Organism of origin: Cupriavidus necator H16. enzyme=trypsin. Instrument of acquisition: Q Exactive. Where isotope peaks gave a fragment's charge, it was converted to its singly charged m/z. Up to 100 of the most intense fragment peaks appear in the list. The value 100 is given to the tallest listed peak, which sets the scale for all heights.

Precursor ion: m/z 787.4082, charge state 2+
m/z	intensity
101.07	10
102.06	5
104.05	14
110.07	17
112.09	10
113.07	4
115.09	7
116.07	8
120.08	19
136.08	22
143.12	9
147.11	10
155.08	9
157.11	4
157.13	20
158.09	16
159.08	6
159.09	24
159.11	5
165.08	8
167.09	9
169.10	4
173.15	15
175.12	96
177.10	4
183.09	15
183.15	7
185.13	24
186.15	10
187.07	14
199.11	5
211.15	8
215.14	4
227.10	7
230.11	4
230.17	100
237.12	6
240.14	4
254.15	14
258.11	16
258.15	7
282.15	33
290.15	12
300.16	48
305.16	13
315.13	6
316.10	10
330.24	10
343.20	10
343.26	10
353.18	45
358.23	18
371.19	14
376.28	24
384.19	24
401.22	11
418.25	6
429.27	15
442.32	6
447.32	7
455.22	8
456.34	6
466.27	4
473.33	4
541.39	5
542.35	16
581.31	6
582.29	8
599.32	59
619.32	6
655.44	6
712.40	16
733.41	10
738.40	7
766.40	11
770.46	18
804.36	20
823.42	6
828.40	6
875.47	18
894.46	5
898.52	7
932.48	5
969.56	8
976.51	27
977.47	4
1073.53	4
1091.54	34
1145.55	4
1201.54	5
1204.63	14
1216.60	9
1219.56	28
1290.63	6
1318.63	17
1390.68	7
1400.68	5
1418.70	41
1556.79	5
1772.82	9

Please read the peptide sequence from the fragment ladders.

The precursor sits at m/z 787.4082 with charge 2+, so the neutral mass is 1572.802 Da.

Starting from water plus a proton (19.018), the y series reads from the C-terminus:
y1 175.12: +156.10 = R
y2 290.15: +115.03 = D
y? 804.36: +514.21 = a gap, not read here
y? 1145.55: +341.19 = a gap, not read here
y? 1216.60: +71.05 = A
From the final y ion to the full peptide (MH+): 357.21 = Q with the terminal +229.16

b ladder (N-terminus first), start = proton (1.007):
b1 358.23: +357.22 = Q with the terminal +229.16
b2 429.27: +71.04 = A
b3 542.35: +113.08 = L/I
b4 655.44: +113.09 = L/I
b5 770.46: +115.02 = D
b6 898.52: +128.06 = Q
b7 969.56: +71.04 = A

Given the precursor mass, the b ion at 969.56 and the y ion at 290.15 break bonds that are 315.11 apart: a gap that could be E + W

These steps get as far as [TMT6plex]-QALLDQA[315.11 Da]DR, leaving the gaps open. L stands for leucine or isoleucine, which have the same mass.

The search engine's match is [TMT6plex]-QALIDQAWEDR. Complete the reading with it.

The gap of 315.11 is WE, calculated 315.122.
Total: 1572.810 Da calculated, 1572.802 Da from the precursor.

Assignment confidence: 99%
Fragment annotation:
ion	m/z
Q immonium	101.07
E immonium	102.06
R-NH3 immonium	112.09
y1-H2O+	157.11
y1-NH3+	158.09
W immonium	159.09
y1+	175.12
cleaved tag	230.17
y2+	290.15
a1+	330.24
b1+	358.23
b2+	429.27
b3+	542.35
b4+	655.44
b5+	770.46
y6+	804.36
b6+	898.52
b7+	969.56
y9+	1145.55
y10+	1216.60